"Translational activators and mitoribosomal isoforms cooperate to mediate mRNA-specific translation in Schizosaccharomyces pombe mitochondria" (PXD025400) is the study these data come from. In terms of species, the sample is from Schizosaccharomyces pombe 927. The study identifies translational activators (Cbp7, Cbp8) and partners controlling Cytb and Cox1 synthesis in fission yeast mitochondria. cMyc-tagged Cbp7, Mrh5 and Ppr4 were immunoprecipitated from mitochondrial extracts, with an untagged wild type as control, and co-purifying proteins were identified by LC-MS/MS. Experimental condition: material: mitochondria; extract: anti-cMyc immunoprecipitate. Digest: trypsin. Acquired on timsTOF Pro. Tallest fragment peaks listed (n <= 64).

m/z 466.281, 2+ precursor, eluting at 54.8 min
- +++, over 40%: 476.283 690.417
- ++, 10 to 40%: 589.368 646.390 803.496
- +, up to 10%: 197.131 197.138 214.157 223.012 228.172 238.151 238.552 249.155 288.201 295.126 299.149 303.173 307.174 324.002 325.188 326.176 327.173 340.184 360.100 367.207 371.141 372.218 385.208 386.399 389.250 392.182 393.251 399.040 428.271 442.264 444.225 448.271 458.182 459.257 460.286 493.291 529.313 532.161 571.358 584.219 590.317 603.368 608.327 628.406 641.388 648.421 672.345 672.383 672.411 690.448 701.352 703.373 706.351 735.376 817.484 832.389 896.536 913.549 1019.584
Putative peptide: QITISTLR
ID confidence: confident
Modified residues: none; Elemental formula: C40H74N12O13; Theoretical neutral mass: 930.5498 Da; Species: Schizosaccharomyces pombe; Precursor neutral mass: 930.547 Da
Annotation: 288.201 y2, 389.250 y3, 476.283 y4, 589.368 y5, 690.417 y6, 803.496 y7, 372.218 y3-NH3, 459.257 y4-NH3, 571.358 y5-H2O, 672.411 y6-H2O, 393.251 y7-H2O 2+, 325.188 b3-H2O, 214.157 a2